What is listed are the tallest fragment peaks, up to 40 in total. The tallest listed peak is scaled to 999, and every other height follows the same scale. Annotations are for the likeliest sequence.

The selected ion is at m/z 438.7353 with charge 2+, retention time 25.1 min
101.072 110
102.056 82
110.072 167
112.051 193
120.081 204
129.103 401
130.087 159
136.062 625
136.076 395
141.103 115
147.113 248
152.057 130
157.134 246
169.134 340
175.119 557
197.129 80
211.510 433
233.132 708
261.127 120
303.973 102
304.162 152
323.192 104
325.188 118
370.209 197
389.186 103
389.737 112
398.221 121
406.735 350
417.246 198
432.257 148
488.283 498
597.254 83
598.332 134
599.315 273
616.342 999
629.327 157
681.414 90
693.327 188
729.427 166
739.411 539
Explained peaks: 175.119: y1, 304.162: y2, 417.246: y3, 488.283: y4, 616.342: y5, 729.427: y6, 261.127: b2, 389.186: b3, 598.332: y5-H2O, 599.315: y5-NH3, 197.129: b2-CH4SO, 325.188: b3-CH4SO, 233.132: a2, 406.735: parent-CH4SO++, 101.072: immonium Q, 102.056: immonium E
Interpretation: M[Oxidation]LQALER
Match confidence: secure
Modified residues: oxidation on M1; Monoisotopic mass: 875.4535 Da; Mass error: +2.9 ppm; Share of listed intensity explained: 46%; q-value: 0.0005; Source protein: Protein SCAI (Scai, Q8C8N2); Residues: 300-306; Residues the ladder does not order: none

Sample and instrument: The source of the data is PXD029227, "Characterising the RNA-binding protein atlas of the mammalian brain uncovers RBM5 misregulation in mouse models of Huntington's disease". The sample derives from Mus musculus. Sample details: material: brain hemisphere dissociated cells; genotype: wild type (R6/2 littermate); treatment: UV cross-linked (254 nm); extract: oligo(dT) pull-down of RNA-bound peptides; method: Q Exactive HF, C18 nanoLC, DDA. Protease: trypsin. Frag. method: HCD.